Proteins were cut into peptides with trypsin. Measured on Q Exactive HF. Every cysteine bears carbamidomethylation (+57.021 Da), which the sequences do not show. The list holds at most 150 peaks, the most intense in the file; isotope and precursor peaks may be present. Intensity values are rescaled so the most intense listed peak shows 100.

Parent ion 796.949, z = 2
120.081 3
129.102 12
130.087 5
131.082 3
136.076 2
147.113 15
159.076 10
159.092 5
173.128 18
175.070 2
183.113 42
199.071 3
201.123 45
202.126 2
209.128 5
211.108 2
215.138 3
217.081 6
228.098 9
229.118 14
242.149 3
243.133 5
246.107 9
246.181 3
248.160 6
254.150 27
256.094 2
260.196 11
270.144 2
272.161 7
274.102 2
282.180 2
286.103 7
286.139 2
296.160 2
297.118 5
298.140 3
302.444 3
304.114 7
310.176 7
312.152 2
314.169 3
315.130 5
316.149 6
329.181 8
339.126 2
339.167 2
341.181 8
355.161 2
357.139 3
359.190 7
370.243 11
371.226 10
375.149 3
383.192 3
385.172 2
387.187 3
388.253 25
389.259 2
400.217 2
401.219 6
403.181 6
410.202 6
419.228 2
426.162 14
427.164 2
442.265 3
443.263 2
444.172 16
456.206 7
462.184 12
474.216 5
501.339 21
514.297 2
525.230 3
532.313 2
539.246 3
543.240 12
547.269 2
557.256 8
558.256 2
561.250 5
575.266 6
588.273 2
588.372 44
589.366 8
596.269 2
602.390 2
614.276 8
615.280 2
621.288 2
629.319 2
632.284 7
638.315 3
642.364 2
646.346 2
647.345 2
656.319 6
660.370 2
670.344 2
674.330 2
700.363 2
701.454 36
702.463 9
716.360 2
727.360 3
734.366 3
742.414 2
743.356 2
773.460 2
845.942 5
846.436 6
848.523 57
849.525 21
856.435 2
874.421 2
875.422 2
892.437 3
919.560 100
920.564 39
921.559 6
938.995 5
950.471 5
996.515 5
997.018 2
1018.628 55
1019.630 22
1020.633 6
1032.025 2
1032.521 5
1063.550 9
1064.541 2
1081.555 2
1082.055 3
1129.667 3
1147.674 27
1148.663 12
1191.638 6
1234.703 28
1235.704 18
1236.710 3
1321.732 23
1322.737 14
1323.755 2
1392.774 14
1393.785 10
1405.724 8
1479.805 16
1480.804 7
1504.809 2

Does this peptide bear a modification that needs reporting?
No, none to report.

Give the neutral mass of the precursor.
Take the m/z, subtract 1.00728, multiply what remains by 2, and you get 1591.883 Da.

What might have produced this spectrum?
ISASSEVAFLSIQIK (prob. 99%)

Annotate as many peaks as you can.
147.11	y1+
260.20	y2+
388.25	y3+
501.34	y4+
588.37	y5+
701.45	y6+
848.52	y7+
919.56	y8+
1018.63	y9+
1147.67	y10+
1234.70	y11+
1321.73	y12+
1392.77	y13+
1479.81	y14+
201.12	b2+
272.16	b3+
359.19	b4+
575.27	b6+
674.33	b7+
892.44	b9+
129.10	y1-H2O+
130.09	y1-NH3+
370.24	y3-H2O+
371.23	y3-NH3+
1129.67	y10-H2O+
183.11	b2-H2O+
254.15	b3-H2O+
341.18	b4-H2O+
557.26	b6-H2O+
656.32	b7-H2O+
727.36	b8-H2O+
874.42	b9-H2O+
173.13	a2+
547.27	a6+
131.08	SA-CO internal
159.08	SA internal
175.07	SS internal
199.07	SE-H2O internal
217.08	SE internal
228.10	SAS-H2O internal
242.15	IQ internal
246.11	SAS internal
286.10	SSE-H2O internal
298.14	SEV-H2O internal
304.11	SSE internal
316.15	SEV internal
329.18	SIQ internal
375.15	ASSE internal
387.19	SEVA internal
403.18	SSEV internal
419.23	AFLS internal
442.27	LSIQ internal
120.08	F immonium
202.13	b2+ M+1
389.26	y3+ M+1
558.26	b6-H2O+ M+1
702.46	y6+ M+1
849.53	y7+ M+1
875.42	b9-H2O+ M+1
920.56	y8+ M+1
1019.63	y9+ M+1
1020.63	y9+ M+2
1235.70	y11+ M+1
1236.71	y11+ M+2
1322.74	y12+ M+1
1393.79	y13+ M+1
1480.80	y14+ M+1
Likely co-fragmented peptide: EVVADSVWVDVKDSCVGSLVVK, 3+, precursor 797.41. Ions: b2+ 229.12, y2+ 246.18, y6+ 602.39, y10+ 1063.55, y11+ 1191.64, y14+ 1504.81